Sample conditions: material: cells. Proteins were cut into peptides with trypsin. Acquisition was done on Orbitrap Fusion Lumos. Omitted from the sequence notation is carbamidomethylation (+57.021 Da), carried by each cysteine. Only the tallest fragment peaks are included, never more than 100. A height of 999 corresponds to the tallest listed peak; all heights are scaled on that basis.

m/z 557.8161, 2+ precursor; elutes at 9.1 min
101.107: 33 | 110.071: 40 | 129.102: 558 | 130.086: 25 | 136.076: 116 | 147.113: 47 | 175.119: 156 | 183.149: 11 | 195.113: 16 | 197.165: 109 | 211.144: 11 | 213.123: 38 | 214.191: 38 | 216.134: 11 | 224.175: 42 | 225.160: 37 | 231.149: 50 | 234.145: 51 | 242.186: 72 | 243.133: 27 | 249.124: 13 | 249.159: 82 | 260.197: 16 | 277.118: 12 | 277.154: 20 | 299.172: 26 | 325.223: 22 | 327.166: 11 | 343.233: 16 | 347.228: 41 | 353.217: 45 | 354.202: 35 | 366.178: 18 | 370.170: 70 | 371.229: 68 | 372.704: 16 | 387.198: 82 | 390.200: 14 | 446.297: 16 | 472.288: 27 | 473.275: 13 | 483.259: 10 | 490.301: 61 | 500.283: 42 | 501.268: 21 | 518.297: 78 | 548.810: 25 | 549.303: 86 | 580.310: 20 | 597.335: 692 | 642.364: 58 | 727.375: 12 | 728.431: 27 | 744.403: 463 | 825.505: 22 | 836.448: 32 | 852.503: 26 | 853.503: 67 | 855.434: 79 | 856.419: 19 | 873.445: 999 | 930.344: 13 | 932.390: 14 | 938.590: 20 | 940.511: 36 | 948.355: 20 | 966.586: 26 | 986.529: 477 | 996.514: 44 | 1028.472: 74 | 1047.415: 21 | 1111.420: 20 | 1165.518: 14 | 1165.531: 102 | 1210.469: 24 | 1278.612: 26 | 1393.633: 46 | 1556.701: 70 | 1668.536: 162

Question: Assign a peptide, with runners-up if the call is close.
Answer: KIEFPLPDR - 0.99

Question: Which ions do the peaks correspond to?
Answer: y1 = 175.119, y3 = 387.198, y4 = 500.283, y5 = 597.335, y5 2+ = 299.172, y6 = 744.403, y6 2+ = 372.704, y7 = 873.445, y8 = 986.529, b2 = 242.186, b3 = 371.229, b4 = 518.297, b6 = 728.431, b8 = 940.511, y3-NH3 = 370.170, y4-NH3 = 483.259, y5-NH3 = 580.310, y6-NH3 = 727.375, y7-H2O = 855.434, y7-NH3 = 856.419, b2-H2O = 224.175, b2-NH3 = 225.160, b3-H2O = 353.217, b3-NH3 = 354.202, b4-NH3 = 501.268, a1 = 101.107, a2 = 214.191, a3 = 343.233, a4 = 490.301, prec-H2O 2+ = 548.810, prec-NH3 2+ = 549.303, int. PL-CO = 183.149, int. PL = 211.144, int. IE = 243.133, int. EF-CO = 249.124, int. EF = 277.118, int. IEF = 390.200

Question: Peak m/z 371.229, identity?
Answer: Identity of m/z 371.229: b3 - the first 3 residues (KIE), charge 1+.

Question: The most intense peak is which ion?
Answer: The peak at m/z 873.445 comes from y7, that is, the last 7 residues (EFPLPDR), charge 1+.